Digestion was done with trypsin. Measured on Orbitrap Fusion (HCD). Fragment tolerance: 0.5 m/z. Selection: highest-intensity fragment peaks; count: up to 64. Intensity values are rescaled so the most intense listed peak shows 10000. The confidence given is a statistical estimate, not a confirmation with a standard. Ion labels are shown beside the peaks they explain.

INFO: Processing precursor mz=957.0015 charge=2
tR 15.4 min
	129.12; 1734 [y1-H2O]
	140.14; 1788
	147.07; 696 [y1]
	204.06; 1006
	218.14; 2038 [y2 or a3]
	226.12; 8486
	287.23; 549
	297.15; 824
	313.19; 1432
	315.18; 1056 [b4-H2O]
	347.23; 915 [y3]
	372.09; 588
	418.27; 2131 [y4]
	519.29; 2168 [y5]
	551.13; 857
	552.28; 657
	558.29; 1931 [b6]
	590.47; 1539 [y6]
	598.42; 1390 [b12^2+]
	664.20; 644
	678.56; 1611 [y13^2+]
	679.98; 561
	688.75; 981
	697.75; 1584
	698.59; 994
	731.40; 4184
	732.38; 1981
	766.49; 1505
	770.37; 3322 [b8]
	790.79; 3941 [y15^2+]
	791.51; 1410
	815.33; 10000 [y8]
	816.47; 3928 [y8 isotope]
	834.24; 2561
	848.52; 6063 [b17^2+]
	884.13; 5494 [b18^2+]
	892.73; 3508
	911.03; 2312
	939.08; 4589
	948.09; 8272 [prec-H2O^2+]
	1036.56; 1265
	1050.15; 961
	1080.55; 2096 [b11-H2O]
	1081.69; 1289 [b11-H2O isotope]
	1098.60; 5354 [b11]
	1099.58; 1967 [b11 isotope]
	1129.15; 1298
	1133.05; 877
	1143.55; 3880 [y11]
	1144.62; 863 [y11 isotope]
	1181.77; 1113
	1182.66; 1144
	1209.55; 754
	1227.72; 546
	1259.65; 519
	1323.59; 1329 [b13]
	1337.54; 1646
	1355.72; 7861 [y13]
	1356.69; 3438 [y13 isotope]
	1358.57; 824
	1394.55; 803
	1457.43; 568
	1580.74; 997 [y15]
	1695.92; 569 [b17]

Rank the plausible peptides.
SASSPKPDTKVPQATAEAK [0.99]

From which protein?
Cell cycle exit and neuronal differentiation protein 1 (Cend1, Q9JKC6), residues 7 to 25.

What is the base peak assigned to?
At m/z 815.33: y8, corresponding to the last 8 residues (PQATAEAK), charge 1+.

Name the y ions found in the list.
y1, y3, y4, y5, y6, y8, y11, y13 and y15.